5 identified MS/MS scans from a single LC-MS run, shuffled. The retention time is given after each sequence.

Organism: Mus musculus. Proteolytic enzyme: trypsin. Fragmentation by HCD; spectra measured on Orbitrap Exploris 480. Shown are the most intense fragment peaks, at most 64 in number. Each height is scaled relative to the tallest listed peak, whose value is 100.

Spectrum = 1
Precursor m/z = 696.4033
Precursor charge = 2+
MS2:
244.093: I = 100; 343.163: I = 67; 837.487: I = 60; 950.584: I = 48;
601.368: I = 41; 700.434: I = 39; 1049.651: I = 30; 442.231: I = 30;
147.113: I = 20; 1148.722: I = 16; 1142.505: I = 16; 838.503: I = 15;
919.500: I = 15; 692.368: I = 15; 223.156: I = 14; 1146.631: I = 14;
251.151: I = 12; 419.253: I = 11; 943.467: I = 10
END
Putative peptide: DQVVIHVGALNVK, 0.99
Assigned peaks: 147.11 -> y1, 601.37 -> y6, 700.43 -> y7, 837.49 -> y8, 419.25 -> y8^2, 950.58 -> y9, 1049.65 -> y10, 1148.72 -> y11, 244.09 -> b2, 343.16 -> b3, 442.23 -> b4, 692.37 -> b6, 919.50 -> b9, 1146.63 -> b11, 223.16 -> int IH-CO, 251.15 -> int IH
Elution time: 88.8 minutes

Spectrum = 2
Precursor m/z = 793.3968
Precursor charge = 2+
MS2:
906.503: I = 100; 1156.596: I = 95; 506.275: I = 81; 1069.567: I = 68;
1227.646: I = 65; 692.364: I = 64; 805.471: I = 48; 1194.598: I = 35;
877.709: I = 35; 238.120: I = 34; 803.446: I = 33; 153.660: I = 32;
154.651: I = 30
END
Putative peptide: SSPSASYTLSVPYAR, 0.99
Assigned peaks: 506.28 -> y4, 692.36 -> y6, 805.47 -> y7, 906.50 -> y8, 1069.57 -> y9, 1156.60 -> y10, 1227.65 -> y11
Elution time: 81.2 minutes

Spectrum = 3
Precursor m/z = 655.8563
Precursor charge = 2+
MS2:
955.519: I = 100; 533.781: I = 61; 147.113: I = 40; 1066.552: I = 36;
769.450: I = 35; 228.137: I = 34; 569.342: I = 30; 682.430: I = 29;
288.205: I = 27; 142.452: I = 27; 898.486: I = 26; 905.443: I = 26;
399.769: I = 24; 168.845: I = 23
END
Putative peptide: INQGESITHALK, 0.99
Assigned peaks: 147.11 -> y1, 569.34 -> y5, 682.43 -> y6, 769.45 -> y7, 898.49 -> y8, 955.52 -> y9, 228.14 -> b2, 1066.55 -> y10-NH3, 533.78 -> y10-NH3^2
Elution time: 48.2 minutes

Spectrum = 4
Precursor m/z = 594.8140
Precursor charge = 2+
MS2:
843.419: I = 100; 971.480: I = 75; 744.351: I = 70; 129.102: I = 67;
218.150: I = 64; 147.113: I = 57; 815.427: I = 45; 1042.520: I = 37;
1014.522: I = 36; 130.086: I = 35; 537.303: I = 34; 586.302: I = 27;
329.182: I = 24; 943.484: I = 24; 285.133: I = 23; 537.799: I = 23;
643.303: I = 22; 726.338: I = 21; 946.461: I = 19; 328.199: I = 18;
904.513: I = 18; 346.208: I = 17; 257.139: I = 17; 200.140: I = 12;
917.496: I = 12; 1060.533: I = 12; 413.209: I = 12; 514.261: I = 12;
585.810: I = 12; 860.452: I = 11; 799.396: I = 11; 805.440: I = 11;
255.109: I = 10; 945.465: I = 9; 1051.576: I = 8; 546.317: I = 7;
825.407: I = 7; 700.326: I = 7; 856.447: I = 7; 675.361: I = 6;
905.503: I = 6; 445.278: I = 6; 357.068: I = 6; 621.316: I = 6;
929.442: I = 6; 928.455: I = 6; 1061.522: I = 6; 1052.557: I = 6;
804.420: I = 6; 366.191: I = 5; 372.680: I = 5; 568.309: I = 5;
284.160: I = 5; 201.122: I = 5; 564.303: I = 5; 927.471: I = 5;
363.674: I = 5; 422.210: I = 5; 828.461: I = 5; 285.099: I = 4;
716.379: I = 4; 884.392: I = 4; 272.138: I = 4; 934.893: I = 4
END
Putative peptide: DRLEETVQAK, 0.99
Assigned peaks: 147.11 -> y1, 218.15 -> y2, 346.21 -> y3, 445.28 -> y4, 546.32 -> y5, 675.36 -> y6, 804.42 -> y7, 917.50 -> y8, 537.30 -> y9^2, 272.14 -> b2, 514.26 -> b4, 643.30 -> b5, 744.35 -> b6, 372.68 -> b6^2, 843.42 -> b7, 422.21 -> b7^2, 971.48 -> b8, 1042.52 -> b9, 129.10 -> y1-H2O, 130.09 -> y1-NH3, 200.14 -> y2-H2O, 201.12 -> y2-NH3, 328.20 -> y3-H2O, 329.18 -> y3-NH3, 255.11 -> b2-NH3, 726.34 -> b6-H2O, 363.67 -> b6-H2O^2, 825.41 -> b7-H2O, 413.21 -> b7-H2O^2, 815.43 -> a7, 943.48 -> a8, 1014.52 -> a9, 585.81 -> parent-H2O^2, 586.30 -> parent-NH3^2
Elution time: 45.6 minutes

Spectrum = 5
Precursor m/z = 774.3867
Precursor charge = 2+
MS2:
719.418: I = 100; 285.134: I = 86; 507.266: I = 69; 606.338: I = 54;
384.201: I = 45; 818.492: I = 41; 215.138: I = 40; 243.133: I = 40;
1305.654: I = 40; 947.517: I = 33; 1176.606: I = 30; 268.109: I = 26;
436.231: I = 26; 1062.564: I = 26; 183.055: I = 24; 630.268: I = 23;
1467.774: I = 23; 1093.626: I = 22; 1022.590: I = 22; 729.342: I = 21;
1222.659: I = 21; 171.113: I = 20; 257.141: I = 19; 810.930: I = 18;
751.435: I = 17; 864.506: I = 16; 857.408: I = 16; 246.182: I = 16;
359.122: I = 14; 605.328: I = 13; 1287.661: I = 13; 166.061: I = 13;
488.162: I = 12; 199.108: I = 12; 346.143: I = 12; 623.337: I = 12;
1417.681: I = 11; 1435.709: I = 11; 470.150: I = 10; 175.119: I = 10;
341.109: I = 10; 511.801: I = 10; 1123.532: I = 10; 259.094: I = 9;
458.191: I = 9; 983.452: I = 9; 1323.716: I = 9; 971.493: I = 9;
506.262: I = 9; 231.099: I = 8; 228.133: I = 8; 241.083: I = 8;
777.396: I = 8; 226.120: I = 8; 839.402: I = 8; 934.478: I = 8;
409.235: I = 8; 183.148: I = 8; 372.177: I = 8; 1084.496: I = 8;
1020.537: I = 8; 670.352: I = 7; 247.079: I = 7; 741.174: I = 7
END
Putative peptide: IEENDEVLVAGFGR, 0.99
Assigned peaks: 175.12 -> y1, 436.23 -> y4, 507.27 -> y5, 606.34 -> y6, 719.42 -> y7, 818.49 -> y8, 947.52 -> y9, 1062.56 -> y10, 1176.61 -> y11, 1305.65 -> y12, 243.13 -> b2, 372.18 -> b3, 1417.68 -> y13-NH3, 215.14 -> a2, 171.11 -> int VA, 228.13 -> int VAG, 231.10 -> int EE-CO, 241.08 -> int EE-H2O, 259.09 -> int EE, 341.11 -> int END-H2O, 359.12 -> int END, 458.19 -> int NDEV, 488.16 -> int EEND
Elution time: 90.6 minutes